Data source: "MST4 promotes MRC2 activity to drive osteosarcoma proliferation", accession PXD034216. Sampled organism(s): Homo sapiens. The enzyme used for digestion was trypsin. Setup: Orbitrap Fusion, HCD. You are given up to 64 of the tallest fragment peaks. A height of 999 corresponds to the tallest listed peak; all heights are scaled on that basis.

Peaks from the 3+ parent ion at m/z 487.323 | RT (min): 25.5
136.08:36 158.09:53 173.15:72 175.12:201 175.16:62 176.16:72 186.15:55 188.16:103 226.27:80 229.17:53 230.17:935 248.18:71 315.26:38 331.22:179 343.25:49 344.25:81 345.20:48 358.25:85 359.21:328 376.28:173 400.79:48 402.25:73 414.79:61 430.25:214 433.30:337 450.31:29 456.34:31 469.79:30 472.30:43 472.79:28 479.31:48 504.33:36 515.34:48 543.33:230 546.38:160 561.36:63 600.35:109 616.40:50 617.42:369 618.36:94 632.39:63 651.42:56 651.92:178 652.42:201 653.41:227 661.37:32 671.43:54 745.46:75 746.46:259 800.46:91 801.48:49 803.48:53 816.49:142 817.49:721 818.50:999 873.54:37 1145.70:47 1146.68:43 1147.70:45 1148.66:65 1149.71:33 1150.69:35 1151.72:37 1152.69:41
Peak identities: y1 +K[+229.1629] at 376.28, y2 +G at 433.30, y3 +Q at 561.36, y4 +A at 632.39, y7 +GAL at 873.54, b3(2+) +[+229.1629]-K[+229.1629]GA at 358.25, b4(2+) +L at 414.79, b5(2+) +A at 450.31, cleaved tag at 230.17
Best match: [+229.1629]-K[+229.1629]GALAQGK[+229.1629], probable
Modified residues: a TMT 6/10/11-plex tag on the N-terminus, a TMT 6/10/11-plex tag on K1 and a TMT 6/10/11-plex tag on K8 | Explained intensity: 21% | Cleavages seen: 6 of 7